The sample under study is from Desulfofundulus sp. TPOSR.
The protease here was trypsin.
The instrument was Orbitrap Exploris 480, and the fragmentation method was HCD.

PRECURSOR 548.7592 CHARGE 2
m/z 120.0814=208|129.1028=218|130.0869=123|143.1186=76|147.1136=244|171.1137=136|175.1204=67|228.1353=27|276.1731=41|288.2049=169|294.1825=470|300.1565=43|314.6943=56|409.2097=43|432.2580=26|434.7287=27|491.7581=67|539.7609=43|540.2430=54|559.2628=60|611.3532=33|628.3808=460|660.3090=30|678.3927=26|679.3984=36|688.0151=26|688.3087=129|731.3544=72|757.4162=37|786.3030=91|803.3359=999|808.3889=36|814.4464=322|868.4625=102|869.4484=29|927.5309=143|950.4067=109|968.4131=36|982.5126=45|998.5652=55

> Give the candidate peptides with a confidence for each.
{"RDTWEDFK": "very high"}

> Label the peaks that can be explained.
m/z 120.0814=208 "Imm-F"|129.1028=218 "y1-H2O"|130.0869=123 "y1-NH3"|143.1186=76 "?"|147.1136=244 "y1"|171.1137=136 "?"|175.1204=67 "?"|228.1353=27 "?"|276.1731=41 "y2-H2O"|288.2049=169 "?"|294.1825=470 "y2"|300.1565=43 "?"|314.6943=56 "?"|409.2097=43 "y3"|432.2580=26 "?"|434.7287=27 "?"|491.7581=67 "?"|539.7609=43 "?"|540.2430=54 "p-NH3^2"|559.2628=60 "b4"|611.3532=33 "?"|628.3808=460 "?"|660.3090=30 "a5"|678.3927=26 "?"|679.3984=36 "?"|688.0151=26 "?"|688.3087=129 "b5"|731.3544=72 "?"|757.4162=37 "?"|786.3030=91 "b6-NH3"|803.3359=999 "b6"|808.3889=36 "?"|814.4464=322 "?"|868.4625=102 "?"|869.4484=29 "?"|927.5309=143 "?"|950.4067=109 "b7"|968.4131=36 "?"|982.5126=45 "?"|998.5652=55 "?"
Probably co-isolated: VALGEPVTVGR [z=2] - 171.1137 (b2); 175.1204 (y1); 432.2580 (y4); 628.3808 (y6); 814.4464 (y8); 927.5309 (y9); 998.5652 (y10)